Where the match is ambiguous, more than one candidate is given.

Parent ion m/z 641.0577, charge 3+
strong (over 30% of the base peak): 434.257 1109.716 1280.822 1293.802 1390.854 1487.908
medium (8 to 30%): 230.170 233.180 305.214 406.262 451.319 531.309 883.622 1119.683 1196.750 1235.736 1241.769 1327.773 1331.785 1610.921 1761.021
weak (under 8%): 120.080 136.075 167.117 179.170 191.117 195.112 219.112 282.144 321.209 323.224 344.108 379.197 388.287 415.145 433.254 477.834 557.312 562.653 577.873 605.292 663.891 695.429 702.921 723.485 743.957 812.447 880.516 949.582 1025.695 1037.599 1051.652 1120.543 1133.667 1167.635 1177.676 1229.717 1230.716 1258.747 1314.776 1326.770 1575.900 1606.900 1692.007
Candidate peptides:
  [+304.2071]-EPPPSPEK[+304.2071]K[+304.2071]: near certain, 99%
Modified residues: a TMTpro tag on the N-terminus, a TMTpro tag on K8 and a TMTpro tag on K9 | Chemical formula: C69[13C]21H148N14[15N]6O24 | Calculated mass: 1920.1502 Da | Mass error: +0.6 ppm | Bonds covered: 7 of 8 | Source protein: Microtubule-associated protein 4 (Map4, P27546) | Position in protein: 663-671
Assigned peaks:
m/z 451.319: y1 +K[+304.2071]
m/z 883.622: y2 +K[+304.2071]
m/z 1109.716: y4 +PE
m/z 1196.750: y5 +S
m/z 1293.802: y6 +P
m/z 1390.854: y7 +P
m/z 1487.908: y8 +P
m/z 434.257: b1 +[+304.2071]-E
m/z 531.309: b2 +P
m/z 812.447: b5 +PPS
m/z 406.262: a1
m/z 167.117: int. PP-CO
m/z 195.112: int. PP
m/z 282.144: int. PPS
m/z 379.197: int. PPPS
m/z 605.292: int. PPPSPE
m/z 305.214: cleaved tag

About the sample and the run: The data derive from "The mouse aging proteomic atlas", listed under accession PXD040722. Sample species: Mus musculus. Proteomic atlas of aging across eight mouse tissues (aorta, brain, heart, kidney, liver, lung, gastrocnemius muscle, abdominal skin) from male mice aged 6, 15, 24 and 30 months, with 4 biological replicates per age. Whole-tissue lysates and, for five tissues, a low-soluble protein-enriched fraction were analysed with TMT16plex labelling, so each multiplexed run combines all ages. Digested with trypsin. The mass spectrometer was Orbitrap Fusion Lumos.